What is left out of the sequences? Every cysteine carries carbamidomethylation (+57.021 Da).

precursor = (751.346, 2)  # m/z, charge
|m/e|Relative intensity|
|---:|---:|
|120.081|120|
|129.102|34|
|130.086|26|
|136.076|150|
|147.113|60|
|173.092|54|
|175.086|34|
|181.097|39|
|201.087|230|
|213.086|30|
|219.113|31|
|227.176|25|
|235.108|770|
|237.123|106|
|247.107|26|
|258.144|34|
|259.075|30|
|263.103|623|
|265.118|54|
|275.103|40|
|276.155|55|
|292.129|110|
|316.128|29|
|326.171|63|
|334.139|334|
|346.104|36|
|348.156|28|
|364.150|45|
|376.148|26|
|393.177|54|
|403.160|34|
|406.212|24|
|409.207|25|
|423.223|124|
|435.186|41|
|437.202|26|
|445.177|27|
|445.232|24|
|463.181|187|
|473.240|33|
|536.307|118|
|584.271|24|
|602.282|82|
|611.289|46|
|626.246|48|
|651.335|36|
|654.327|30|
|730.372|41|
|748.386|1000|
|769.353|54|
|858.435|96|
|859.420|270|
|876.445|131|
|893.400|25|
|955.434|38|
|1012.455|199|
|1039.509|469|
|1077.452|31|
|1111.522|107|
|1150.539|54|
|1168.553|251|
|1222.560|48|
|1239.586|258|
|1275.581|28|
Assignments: y1+ +K at 147.113, y2+ +E at 276.155, y3+ +F at 423.223, y4+ +L at 536.307, y5+ +D at 651.335, y6+ +P at 748.386, y7+ +Q at 876.445, y8+ +Y at 1039.509, y9+ +E at 1168.553, y10+ +A at 1239.586, b2+ +DF at 263.103, b3+ +A at 334.139, b4+ +E at 463.181, b5+ +Y at 626.246, y1-H2O+ at 129.102, y1-NH3+ at 130.086, y2-H2O+ at 258.144, y6-H2O+ at 730.372, y7-H2O+ at 858.435, y7-NH3+ at 859.420, y9-H2O+ at 1150.539, y10-NH3+ at 1222.560, y10-H2O++ at 611.289, b3-H2O+ at 316.128, a2+ at 235.108, a4+ at 435.186, int(AE-CO) at 173.092, int(AE) at 201.087, int(PD) at 213.086, int(FA) at 219.113, int(YQ) at 292.129, int(PDL) at 326.171, int(FAE) at 348.156, int(AEY) at 364.150, int(PDLF) at 473.240, int(PDLFE) at 602.282, F immonium at 120.081, Y immonium at 136.076
Candidates: {"DFAEYQPDLFEK": 0.99}
Mods: none
Share of listed intensity explained: 84%
Cleavages seen: 10 of 11
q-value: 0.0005
Precursor neutral mass: 1500.677 Da
Cleavage: one end was not made by the enzyme
Order taken from the database: D1-F2

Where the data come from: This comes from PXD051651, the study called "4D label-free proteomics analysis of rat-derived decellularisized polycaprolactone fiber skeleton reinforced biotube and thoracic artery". Sample source (organism): Rattus norvegicus. Recorded for this sample: material: decellularized polycaprolactone fiber reinforced biotube. Proteins were subjected to digestion with trypsin. These are HCD spectra acquired on Orbitrap Fusion.